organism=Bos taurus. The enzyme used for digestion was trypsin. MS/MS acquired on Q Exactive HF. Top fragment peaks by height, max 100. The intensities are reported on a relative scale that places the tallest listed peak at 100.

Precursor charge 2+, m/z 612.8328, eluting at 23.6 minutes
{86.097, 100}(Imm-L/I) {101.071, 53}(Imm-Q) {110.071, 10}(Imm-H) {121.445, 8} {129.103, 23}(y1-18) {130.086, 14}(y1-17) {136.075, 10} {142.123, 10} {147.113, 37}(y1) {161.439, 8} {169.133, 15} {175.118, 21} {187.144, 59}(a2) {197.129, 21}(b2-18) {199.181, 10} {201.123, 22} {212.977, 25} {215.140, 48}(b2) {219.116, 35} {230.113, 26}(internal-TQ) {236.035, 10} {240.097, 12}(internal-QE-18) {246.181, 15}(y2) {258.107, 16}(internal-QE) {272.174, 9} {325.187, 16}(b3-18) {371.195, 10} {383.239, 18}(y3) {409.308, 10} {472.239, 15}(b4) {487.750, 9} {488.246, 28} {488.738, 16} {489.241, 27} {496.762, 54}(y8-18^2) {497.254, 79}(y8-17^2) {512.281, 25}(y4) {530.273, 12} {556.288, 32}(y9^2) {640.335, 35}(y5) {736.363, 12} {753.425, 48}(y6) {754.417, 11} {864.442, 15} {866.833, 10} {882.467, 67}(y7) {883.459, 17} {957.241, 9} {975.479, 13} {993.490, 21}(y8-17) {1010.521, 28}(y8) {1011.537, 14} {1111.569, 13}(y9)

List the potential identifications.
#1 LTQELQEHVK	0.99

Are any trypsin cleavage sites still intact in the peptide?
Count: 0.